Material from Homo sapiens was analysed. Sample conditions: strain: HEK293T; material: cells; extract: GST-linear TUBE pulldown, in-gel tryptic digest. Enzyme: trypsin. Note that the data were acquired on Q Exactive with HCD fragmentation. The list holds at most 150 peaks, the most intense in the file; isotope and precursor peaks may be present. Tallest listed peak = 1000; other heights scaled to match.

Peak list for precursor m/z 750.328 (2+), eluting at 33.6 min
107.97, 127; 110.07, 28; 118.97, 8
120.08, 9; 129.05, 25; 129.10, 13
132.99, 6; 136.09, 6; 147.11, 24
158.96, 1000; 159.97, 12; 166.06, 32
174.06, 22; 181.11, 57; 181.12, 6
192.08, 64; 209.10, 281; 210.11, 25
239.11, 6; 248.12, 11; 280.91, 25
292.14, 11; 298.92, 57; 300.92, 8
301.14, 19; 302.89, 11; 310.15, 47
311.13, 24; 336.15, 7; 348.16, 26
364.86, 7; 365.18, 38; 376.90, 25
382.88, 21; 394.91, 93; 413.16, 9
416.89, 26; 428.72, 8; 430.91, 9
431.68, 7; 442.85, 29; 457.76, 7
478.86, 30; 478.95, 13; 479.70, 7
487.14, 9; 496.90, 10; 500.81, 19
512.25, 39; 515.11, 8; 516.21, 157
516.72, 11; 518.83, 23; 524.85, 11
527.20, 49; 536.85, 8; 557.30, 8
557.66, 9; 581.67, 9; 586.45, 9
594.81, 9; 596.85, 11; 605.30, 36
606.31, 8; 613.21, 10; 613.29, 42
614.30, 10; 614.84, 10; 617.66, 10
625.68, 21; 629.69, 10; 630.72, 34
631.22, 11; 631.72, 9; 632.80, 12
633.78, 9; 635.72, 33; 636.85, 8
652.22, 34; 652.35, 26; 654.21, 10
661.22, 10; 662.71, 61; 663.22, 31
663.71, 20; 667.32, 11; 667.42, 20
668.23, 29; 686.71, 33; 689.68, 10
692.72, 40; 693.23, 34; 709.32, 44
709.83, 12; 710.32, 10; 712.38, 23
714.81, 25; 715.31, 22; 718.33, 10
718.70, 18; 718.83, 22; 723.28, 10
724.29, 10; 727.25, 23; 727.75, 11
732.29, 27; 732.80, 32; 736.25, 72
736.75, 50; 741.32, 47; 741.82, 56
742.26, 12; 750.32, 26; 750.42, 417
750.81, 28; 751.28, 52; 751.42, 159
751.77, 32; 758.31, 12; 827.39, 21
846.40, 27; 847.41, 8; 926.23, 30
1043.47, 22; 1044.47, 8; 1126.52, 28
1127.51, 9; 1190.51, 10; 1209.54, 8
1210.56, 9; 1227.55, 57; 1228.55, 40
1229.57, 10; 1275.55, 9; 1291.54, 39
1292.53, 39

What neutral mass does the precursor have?
M = (m/z − 1.00728) × 2 = 1498.641 Da.

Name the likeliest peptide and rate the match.
AHTM(ox)TDDVTFW(diox)K [90%]

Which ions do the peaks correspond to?
imm. H (110.07); imm. F (120.08); y1-18 (129.10); y1 (147.11); a2 (181.11); b2 (209.10); b2 M+1 (210.11); b3-18 (292.14); b3 (310.15); y2-17 (348.16); y2 (365.18); y3 (512.25); y4 (613.29); y4 M+1 (614.30); y11^2 (714.81); precursor-64^2 (718.33); b7-64 (724.29); precursor-18^2 (741.32); precursor-17^2 (741.82); precursor^2 (750.32); y6 (827.39); y8 (1043.47); y9 (1190.51); y10-64 (1227.55); y10-64 M+1 (1228.55); y10 (1291.54)

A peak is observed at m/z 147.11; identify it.
It is y1 at m/z 147.11: the last residue (K), charge 1+.

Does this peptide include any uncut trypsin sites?
Missed sites: 0.

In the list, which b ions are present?
b2 and b3.

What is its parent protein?
Clathrin heavy chain 1 (CLTC, Q00610), residues 101 to 112.